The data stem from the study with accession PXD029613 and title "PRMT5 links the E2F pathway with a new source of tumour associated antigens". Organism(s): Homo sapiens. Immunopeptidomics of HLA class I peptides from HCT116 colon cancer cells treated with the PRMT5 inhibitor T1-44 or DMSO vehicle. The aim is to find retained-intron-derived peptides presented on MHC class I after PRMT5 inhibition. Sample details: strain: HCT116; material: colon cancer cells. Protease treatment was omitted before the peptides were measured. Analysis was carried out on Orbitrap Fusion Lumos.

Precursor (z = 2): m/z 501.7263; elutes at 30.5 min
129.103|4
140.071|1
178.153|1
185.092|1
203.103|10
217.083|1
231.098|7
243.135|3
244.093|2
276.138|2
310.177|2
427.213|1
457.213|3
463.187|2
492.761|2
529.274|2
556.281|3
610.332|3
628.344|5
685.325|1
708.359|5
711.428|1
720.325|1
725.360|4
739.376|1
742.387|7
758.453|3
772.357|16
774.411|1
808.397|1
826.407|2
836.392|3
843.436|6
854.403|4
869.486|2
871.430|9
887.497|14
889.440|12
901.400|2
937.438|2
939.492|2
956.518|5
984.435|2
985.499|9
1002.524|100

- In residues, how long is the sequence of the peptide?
  The peptide has 8 residues.

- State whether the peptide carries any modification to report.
  Yes, it is modified: oxidation on M6.

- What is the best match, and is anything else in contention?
  TESEVM(+15.99)KY (confident, 99%)

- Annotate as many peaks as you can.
  310.177 -> y2+, 457.213 -> y3+, 556.281 -> y4+, 685.325 -> y5+, 772.357 -> y6+, 901.400 -> y7+, 231.098 -> b2+, 708.359 -> y6-CH4SO+, 203.103 -> a2+
Likely co-fragmented peptide: DERKVNEL, 2+, precursor 501.76. Ions: 529.274 -> b4+, 628.344 -> b5+, 742.387 -> b6+, 758.453 -> y6+, 871.430 -> b7+, 887.497 -> y7+